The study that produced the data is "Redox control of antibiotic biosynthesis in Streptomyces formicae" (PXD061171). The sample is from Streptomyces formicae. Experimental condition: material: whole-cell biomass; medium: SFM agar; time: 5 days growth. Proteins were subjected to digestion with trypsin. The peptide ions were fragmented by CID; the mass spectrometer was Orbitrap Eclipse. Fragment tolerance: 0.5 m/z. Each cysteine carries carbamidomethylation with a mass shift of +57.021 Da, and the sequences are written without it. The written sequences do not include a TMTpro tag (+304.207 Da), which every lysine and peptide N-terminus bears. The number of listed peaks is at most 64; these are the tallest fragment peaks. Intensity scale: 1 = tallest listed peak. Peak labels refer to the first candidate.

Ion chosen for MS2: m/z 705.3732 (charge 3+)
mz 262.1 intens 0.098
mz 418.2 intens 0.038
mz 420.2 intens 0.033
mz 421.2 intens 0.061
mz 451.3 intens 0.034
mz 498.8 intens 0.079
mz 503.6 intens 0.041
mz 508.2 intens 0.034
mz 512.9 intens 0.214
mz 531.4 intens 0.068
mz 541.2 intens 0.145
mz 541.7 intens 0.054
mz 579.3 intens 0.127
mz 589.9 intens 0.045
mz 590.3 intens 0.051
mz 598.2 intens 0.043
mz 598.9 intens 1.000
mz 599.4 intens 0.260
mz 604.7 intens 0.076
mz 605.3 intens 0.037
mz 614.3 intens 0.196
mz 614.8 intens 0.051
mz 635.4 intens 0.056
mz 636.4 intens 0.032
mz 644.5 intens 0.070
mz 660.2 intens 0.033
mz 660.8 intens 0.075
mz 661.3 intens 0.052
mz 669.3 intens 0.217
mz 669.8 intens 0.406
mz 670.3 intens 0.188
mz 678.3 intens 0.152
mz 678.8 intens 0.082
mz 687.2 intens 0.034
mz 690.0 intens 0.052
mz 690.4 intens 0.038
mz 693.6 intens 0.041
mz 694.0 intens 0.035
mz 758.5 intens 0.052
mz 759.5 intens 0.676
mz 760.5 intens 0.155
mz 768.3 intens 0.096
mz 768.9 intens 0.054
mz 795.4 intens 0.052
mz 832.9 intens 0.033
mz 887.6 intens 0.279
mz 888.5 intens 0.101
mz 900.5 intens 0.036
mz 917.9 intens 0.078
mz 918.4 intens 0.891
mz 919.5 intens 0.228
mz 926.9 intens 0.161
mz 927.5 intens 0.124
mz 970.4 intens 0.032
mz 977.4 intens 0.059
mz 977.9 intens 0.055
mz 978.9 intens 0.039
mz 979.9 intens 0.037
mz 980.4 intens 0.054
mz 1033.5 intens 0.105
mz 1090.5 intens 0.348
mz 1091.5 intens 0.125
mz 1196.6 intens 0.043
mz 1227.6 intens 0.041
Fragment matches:
b8++: 598.9
y8: 918.4
b4: 759.5
y10: 1090.5
b5: 887.6
y8 isotope: 919.5
y12-H2O++: 669.3
b6++: 512.9
y11++: 614.3
b14++: 926.9
b4 isotope: 760.5
y12++: 678.3
b7++: 541.2
y5: 579.3
y10 isotope: 1091.5
y9: 1033.5
b5 isotope: 888.5
y2: 262.1
b11++: 768.3
b3: 644.5
b2: 531.4
b8-H2O++: 589.9
b8: 1196.6
y11: 1227.6
y6-H2O: 690.4
b1: 418.2
y11-H2O++: 605.3
y8-H2O: 900.5
y9-H2O++: 508.2
b15++: 970.4
Top hit: LILDQHGDPLESTESR
Match confidence: 99%
Other possibilities: none
Mods: only the fixed ones
Formula: C84[13C]7H149N23[15N]2O32
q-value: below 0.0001
Source protein: Putative transcriptional regulator of N-Acetylglucosamine utilization, GntR family (KY5_0695c, A0A291Q2G1)
Position in protein: 211-226
Protein's organism: Streptomyces formicae
Neutral mass: 2113.098 Da
Order taken from the database: P9-E11, S12-E14